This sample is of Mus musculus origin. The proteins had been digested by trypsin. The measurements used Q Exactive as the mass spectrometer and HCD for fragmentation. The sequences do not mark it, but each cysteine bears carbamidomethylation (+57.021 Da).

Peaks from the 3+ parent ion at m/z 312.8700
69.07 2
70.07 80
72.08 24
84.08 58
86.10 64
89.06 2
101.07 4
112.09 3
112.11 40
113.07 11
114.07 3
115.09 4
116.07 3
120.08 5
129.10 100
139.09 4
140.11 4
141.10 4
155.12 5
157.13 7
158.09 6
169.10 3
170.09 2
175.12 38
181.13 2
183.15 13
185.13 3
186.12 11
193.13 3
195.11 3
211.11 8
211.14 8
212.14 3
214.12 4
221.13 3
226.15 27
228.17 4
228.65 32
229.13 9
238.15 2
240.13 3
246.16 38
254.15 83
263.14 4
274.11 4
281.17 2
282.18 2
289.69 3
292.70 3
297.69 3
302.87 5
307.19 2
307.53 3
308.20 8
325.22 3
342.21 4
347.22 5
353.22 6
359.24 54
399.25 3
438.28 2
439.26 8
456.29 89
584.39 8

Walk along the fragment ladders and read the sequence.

With m/z 312.8700 and charge 3+, the precursor has a neutral mass of 935.588 Da.

The y ions, taken from the C-terminus, build up from water plus a proton (19.018):
y1 175.12: +156.10 = R
y2 246.16: +71.04 = A
y3 359.24: +113.08 = L/I
y4 456.29: +97.05 = P
y5 584.39: +128.10 = K
From: last y ion; to: whole peptide (MH+); difference: 352.21 = residues left unassigned

Reading from the N-terminal end, the b series starts at a proton (1.007):
b1 140.11: +139.10 = L/I with the terminal +26.02
b2 254.15: +114.04 = N
b3 353.22: +99.07 = V

Answer: the peptide is [Delta:H(2)C(2)]-LNVKPLAR, with calculated mass 935.592 Da. Note that the steps do not separate L from I.

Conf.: 90%
Annotation:
70.07 → immonium P
72.08 → immonium V
84.08 → immonium K-NH3
86.10 → immonium L/I
112.09 → immonium R-NH3
112.11 → a1
140.11 → b1
157.13 → internal LA-CO
158.09 → y1-NH3
175.12 → y1
183.15 → internal PL-CO
185.13 → internal LA
186.12 → internal NV-CO
211.14 → internal PL
214.12 → internal NV
226.15 → a2
228.17 → internal VK
228.65 → y4(2+)
229.13 → y2-NH3
246.16 → y2
254.15 → b2
281.17 → b5-NH3(2+)
282.18 → internal PLA
289.69 → b5(2+)
292.70 → y5(2+)
307.19 → prec-NH3(3+)
307.53 → prec-NH3(3+) iso1
325.22 → a3
342.21 → y3-NH3
353.22 → b3
359.24 → y3
399.25 → y7(2+)
438.28 → y4-H2O
439.26 → y4-NH3
456.29 → y4
584.39 → y5